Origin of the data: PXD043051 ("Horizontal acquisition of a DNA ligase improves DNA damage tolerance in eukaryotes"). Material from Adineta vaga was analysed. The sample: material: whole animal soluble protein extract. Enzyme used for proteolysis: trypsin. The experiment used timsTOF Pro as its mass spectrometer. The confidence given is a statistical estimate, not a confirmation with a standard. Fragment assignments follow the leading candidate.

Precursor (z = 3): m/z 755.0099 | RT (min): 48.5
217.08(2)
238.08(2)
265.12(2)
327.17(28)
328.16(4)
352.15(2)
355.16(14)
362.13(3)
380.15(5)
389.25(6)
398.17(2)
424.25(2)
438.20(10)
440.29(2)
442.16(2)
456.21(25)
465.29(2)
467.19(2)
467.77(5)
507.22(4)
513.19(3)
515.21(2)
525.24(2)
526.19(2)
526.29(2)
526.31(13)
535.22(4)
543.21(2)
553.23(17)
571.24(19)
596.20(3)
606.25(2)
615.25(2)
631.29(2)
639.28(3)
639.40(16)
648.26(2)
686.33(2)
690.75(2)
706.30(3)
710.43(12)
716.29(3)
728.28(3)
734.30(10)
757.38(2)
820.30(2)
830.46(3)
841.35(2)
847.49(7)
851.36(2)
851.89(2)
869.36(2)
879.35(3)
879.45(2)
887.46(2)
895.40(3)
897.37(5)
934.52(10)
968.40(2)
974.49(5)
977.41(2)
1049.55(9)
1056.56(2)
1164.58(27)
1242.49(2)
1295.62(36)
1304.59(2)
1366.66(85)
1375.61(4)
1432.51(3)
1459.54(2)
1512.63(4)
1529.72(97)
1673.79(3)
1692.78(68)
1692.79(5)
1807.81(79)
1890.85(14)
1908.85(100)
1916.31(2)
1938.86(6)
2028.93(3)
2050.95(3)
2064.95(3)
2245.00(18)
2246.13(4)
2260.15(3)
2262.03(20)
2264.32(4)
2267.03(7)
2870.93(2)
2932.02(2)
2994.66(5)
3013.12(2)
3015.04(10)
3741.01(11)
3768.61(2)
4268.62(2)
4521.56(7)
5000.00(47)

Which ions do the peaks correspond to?
389.25	y3
526.31	y4
639.40	y5
710.43	y6
847.49	y7
424.25	y7++
934.52	y8
467.77	y8++
1049.55	y9
1164.58	y10
1295.62	y11
1366.66	y12
1529.72	y13
1692.78	y14
1807.81	y15
1908.85	y16
2064.95	y18
355.16	b4
456.21	b5
571.24	b6
734.30	b7
968.40	b9
869.36	b16++
830.46	y7-NH3
895.40	y15-H2O++
1890.85	y16-H2O
238.08	b3-H2O
438.20	b5-H2O
553.23	b6-H2O
716.29	b7-H2O
879.35	b8-H2O
327.17	a4
706.30	a7
217.08	internal TD
362.13	internal TDY-H2O
380.15	internal TDY
398.17	internal YYA
442.16	internal DYY
465.29	internal LHLT
543.21	internal TDYY

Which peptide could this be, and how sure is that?
1) [-17.0265]-QSGVTDYYAMDDSHALHLTR (confidence 0.99)